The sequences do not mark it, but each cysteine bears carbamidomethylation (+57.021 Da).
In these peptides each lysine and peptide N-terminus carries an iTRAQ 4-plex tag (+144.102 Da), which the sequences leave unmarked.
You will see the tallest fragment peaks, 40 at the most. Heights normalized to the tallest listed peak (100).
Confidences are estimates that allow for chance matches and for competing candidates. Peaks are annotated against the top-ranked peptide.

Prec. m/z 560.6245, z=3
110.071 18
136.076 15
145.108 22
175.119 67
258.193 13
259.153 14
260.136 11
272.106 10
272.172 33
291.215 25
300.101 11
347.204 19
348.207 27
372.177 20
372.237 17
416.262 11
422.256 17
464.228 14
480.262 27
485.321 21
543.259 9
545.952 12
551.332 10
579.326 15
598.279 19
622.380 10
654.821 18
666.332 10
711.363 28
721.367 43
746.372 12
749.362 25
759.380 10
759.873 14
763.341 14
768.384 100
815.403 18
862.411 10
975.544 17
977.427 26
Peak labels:
| m/z | ion |
|---|---|
| 175.119 | y(1)+ |
| 464.228 | y(4)+ |
| 721.367 | y(7)+ |
| 598.279 | y(11)++ |
| 654.821 | y(12)++ |
| 711.363 | y(13)++ |
| 259.153 | b(1)+ |
| 372.237 | b(2)+ |
| 485.321 | b(3)+ |
| 622.380 | b(4)+ |
| 110.071 | H immonium |
| 145.108 | tag ion |
Proposed sequence: NLLHVTDTGVGMTR with a sodium ion in place of a proton (+21.982 Da) (unlocalised), 90%
Source protein: Endoplasmin (Hsp90b1, P08113); Organism: Mus musculus

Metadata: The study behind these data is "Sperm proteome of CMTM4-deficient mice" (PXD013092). The sample was obtained from Mus musculus. The sample: material: sperm; itraq mix: Cmtm4 knockout and wild type. enzyme=trypsin. The data come from Q Exactive.